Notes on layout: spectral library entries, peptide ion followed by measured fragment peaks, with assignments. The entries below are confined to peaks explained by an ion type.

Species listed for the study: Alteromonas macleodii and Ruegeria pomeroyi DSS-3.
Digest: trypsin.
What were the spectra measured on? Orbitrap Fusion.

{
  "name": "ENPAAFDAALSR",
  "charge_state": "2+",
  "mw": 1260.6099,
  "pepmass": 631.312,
  "mz_values": [158.092, 169.097, 175.119, 187.071, 201.123, 212.103, 216.098, 226.082, 227.066, 240.134, 244.092, 245.124, 258.108, 262.151, 263.102, 283.140, 323.135, 334.139, 341.145, 343.198, 358.209, 371.191, 375.235, 384.187, 387.202, 394.171, 395.155, 405.176, 412.182, 446.272, 465.210, 466.193, 483.219, 499.301, 502.229, 509.769, 517.309, 614.328, 615.314, 761.386, 779.404, 832.431, 850.441, 921.478, 1000.524, 1001.506, 1018.531],
  "intensity_values": [3, 44, 13, 3, 2, 4, 7, 29, 6, 37, 33, 6, 4, 10, 2, 2, 30, 6, 6, 2, 5, 4, 8, 3, 4, 26, 13, 6, 5, 13, 4, 5, 3, 2, 7, 31, 65, 2, 2, 4, 80, 2, 100, 51, 2, 2, 59],
  "annotation": ["y1-NH3", "int(PA)", "y1", "int(DA)", "int(LS)", "int(NP)", "a2", "b2-H2O", "b2-NH3", "int(PAA)", "b2", "y2-NH3", "int(DAA)", "y2", "int(FD)", "int(NPA)", "b3-H2O", "int(AFD)", "b3", "int(AALS)", "y3-NH3", "int(DAAL)", "y3", "a4", "int(PAAF)", "b4-H2O", "b4-NH3", "int(AAFD)", "b4", "y4", "b5-H2O", "b5-NH3", "b5", "y5-H2O", "int(PAAFD)", "y10++", "y5", "y6-H2O", "y6-NH3", "y7-H2O", "y7", "y8-H2O", "y8", "y9", "y10-H2O", "y10-NH3", "y10"]
}
Confidence: 99%

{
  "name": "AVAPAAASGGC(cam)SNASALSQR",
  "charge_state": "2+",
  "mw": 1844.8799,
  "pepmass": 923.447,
  "mz_values": [169.097, 171.113, 175.119, 214.118, 216.100, 224.139, 230.113, 240.134, 242.150, 268.165, 286.151, 303.177, 311.171, 339.202, 373.183, 382.245, 390.209, 398.203, 400.218, 410.241, 455.222, 481.277, 503.294, 524.319, 552.313, 574.330, 647.795, 661.362, 709.823, 718.830, 732.399, 793.871, 794.369, 802.875, 838.395, 846.444, 933.474, 1093.503, 1150.526, 1190.528, 1207.548, 1276.573, 1277.563, 1294.580, 1347.605, 1348.601, 1365.617, 1418.642, 1419.645, 1436.654, 1507.690, 1587.729, 1604.745, 1675.787],
  "intensity_values": [38, 28, 11, 2, 2, 2, 2, 71, 13, 4, 2, 8, 50, 7, 3, 2, 32, 9, 2, 12, 2, 17, 15, 3, 7, 12, 2, 22, 2, 3, 14, 7, 8, 48, 10, 11, 20, 15, 27, 2, 68, 6, 6, 100, 4, 4, 71, 2, 2, 35, 16, 2, 27, 4],
  "annotation": ["int(AP)", "b2", "y1", "int(AAA)", "int(SQ)", "b3-H2O", "int(AAS)", "int(APA)", "b3", "int(VAP)", "y2-NH3", "y2", "int(APAA)", "b4", "y3-NH3", "a5", "y3", "int(PAAAS)", "int(ALSQ)", "b5", "int(PAAASG)", "b6", "y4", "a7", "b7", "y5", "y13++", "y6", "y15-H2O++", "y15++", "y7", "y17-H2O++", "y17-NH3++", "y17++", "y18++", "y8", "y9", "y10", "y11", "y12-NH3", "y12", "y13-H2O", "y13-NH3", "y13", "y14-H2O", "y14-NH3", "y14", "y15-H2O", "y15-H2O M+1", "y15", "y16", "y17-NH3", "y17", "y18"]
}
Confidence: 99%